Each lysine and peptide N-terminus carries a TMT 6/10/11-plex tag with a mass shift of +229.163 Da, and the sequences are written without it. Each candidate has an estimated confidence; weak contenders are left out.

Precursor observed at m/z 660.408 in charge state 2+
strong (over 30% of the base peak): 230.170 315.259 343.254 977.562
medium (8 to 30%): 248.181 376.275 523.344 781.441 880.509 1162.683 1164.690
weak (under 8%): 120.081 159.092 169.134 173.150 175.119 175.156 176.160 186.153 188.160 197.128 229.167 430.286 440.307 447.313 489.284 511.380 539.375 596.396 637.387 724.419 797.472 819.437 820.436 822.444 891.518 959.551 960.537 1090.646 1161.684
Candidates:
#1 LPVGSNFK [secure]
Elemental formula: C56[13C]8H104N12[15N]2O15
Matched intensity: 81%
Bonds covered: 7 of 7
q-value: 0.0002
From protein: Zinc finger CCHC domain-containing protein 8 homolog (CG4622, Q2PE14)
Precursor neutral mass: 1318.801 Da
Residues the ladder does not order: none
Marked peaks:
ion	m/z
immonium F	120.081
internal PV-CO	169.134
internal PV	197.128
whole tag	230.170
a1	315.259
b1	343.254
y1	376.275
b2	440.307
y7^2	489.284
a3	511.380
y2	523.344
b3	539.375
b4	596.396
y3	637.387
y4	724.419
y5	781.441
b6	797.472
y6	880.509
y7-H2O	959.551
y7-NH3	960.537
y7	977.562

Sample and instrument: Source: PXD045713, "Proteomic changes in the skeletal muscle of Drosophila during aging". Taxon: Drosophila melanogaster. Proteolytic enzyme: trypsin. Which instrument and fragmentation? Orbitrap Fusion and HCD.